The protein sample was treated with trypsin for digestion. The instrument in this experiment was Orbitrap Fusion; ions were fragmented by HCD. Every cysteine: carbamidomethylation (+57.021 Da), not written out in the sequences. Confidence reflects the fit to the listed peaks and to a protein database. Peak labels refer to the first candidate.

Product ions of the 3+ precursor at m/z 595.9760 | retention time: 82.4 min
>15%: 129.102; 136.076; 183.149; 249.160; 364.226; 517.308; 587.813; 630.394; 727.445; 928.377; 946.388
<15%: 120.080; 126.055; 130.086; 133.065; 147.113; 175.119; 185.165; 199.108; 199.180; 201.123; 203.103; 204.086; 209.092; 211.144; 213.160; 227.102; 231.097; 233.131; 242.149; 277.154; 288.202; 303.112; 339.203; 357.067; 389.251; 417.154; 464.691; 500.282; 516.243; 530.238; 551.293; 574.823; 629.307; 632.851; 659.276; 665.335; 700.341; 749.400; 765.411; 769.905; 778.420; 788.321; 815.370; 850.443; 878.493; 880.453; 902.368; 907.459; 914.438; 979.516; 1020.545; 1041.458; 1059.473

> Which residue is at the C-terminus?
R (arginine).

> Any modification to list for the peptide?
No, there is none to report.

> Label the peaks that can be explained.
y1 +R	175.119
y2 +L	288.202
y3 +T	389.251
y4 +Q	517.308
y5 +L	630.394
y6 +P	727.445
y6++	364.226
y11++	632.851
y13++ +QY	778.420
b2 +TE	231.097
b5 +QYH	659.276
b6 +E	788.321
b8 +GT	946.388
b9 +I	1059.473
b9++	530.238
y4-NH3	500.282
y13-NH3++	769.905
b8-H2O	928.377
b8-H2O++	464.691
b9-H2O	1041.458
a2	203.103
internal-IP-CO	183.149
internal-IP	211.144
internal-LQ	242.149
internal-PLQ	339.203
Imm-Y	136.076

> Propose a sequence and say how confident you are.
TEQYHEGTIPLQTLR [0.99]

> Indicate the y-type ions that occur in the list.
y1, y2, y3, y4, y5, y6, y11 and y13.

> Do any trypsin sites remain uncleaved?
None.